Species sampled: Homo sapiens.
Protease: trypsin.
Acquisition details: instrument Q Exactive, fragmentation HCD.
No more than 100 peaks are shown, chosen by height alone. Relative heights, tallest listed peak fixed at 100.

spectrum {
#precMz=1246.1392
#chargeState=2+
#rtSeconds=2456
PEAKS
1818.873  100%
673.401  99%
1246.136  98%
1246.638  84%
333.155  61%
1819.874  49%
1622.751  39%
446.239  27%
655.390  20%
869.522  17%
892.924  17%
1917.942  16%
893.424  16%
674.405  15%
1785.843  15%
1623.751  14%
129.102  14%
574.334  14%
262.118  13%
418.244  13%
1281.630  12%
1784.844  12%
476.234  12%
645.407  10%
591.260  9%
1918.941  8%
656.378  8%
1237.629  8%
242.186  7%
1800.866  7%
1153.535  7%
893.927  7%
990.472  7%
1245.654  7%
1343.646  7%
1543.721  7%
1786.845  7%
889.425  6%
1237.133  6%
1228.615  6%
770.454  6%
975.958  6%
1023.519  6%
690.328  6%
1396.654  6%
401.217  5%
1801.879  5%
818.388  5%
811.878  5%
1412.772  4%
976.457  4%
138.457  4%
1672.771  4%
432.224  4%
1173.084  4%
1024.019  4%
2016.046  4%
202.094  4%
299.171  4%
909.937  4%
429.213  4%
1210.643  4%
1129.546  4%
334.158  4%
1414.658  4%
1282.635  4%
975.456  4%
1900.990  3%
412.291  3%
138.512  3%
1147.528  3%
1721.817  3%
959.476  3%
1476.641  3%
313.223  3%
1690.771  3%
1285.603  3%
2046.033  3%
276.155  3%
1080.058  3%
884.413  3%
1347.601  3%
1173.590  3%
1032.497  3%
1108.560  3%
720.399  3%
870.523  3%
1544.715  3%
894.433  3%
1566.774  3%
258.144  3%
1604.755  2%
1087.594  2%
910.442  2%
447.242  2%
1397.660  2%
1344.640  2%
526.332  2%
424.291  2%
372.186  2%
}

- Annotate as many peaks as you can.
  276.16 is y2 +EK | 476.23 is y4 +AE | 591.26 is y5 +D | 690.33 is y6 +V | 818.39 is y7 +Q | 889.43 is y8 +A | 990.47 is y9 +T | 1153.54 is y10 +Y | 1281.63 is y11 +K | 1396.65 is y12 +D | 1622.75 is y14 +PE | 811.88 is y14²⁺ | 1721.82 is y15 +V | 1818.87 is y16 +P | 909.94 is y16²⁺ | 1917.94 is y17 +V | 959.48 is y17²⁺ | 2046.03 is y18 +K | 1023.52 is y18²⁺ | 1080.06 is y19²⁺ +L | 262.12 is b2 +FN | 333.16 is b3 +A | 446.24 is b4 +L | 574.33 is b5 +K | 673.40 is b6 +V | 770.45 is b7 +P | 869.52 is b8 +V | 1210.64 is b11 +PED | 2016.05 is b18 | 1108.56 is b20²⁺ +AE | 1173.08 is b21²⁺ +E | 129.10 is y1-H2O | 258.14 is y2-H2O | 1800.87 is y16-H2O | 429.21 is b4-NH3 | 655.39 is b6-H2O | 656.38 is b6-NH3 | 418.24 is a4 | 645.41 is a6 | 1237.13 is parent-H2O²⁺ | 1246.14 is parent²⁺ | 242.19 is int LK | 299.17 is int NAL | 313.22 is int ALK | 412.29 is int ALKV | 424.29 is int KVPV | 334.16 is b3+i | 447.24 is b4+i | 674.41 is b6+i | 870.52 is b8+i | 910.44 is y16²⁺+i | 1024.02 is y18²⁺+i | 1173.59 is b21²⁺+i | 1237.63 is parent-H2O²⁺+i | 1246.64 is parent²⁺+i | 1282.64 is y11+i | 1397.66 is y12+i | 1623.75 is y14+i | 1801.88 is y16-H2O+i | 1819.87 is y16+i | 1918.94 is y17+i

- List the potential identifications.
  FNALKVPVPEDKYTAQVDAEEK
Estimated probability: 99%

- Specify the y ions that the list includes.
  y2, y4, y5, y6, y7, y8, y9, y10, y11, y12, y14, y15, y16, y17, y18 and y19.

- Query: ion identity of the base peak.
  Peak m/z 1818.873 -> y16: the last 16 residues (PVPEDKYTAQVDAEEK), charge 1+.